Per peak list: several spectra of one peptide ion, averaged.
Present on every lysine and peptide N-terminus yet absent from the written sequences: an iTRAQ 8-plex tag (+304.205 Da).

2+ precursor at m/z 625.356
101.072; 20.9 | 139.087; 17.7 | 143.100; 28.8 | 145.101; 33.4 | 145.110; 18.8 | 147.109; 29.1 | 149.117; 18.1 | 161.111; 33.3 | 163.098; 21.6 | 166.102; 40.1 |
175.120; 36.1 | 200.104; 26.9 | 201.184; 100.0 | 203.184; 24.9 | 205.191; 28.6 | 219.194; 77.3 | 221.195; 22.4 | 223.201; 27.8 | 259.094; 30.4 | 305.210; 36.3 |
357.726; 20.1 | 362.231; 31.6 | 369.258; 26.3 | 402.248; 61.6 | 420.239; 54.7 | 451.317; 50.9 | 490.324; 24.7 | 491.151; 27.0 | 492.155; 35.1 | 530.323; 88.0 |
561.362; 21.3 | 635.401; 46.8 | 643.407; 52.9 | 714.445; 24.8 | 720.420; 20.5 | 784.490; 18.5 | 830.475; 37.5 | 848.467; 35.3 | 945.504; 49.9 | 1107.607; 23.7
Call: DLSIDLNR
Certainty: high
Modifications: only the fixed ones
Chemical formula: C46[13C]7H92N15[15N]O18
Theoretical neutral mass: 1248.6981 Da
Intensity explained: 18%
Protein: Tryptophan biosynthesis protein TrpCF (trpC, P00909)
Location: 191-198
Fragment matches: y1+ (175.120), tag ion (305.210), y3+ (402.248), b1+ (420.239), y7+ (830.475), b5+ (848.467)

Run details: Species sampled: Escherichia coli. The experiment used HCD for fragmentation.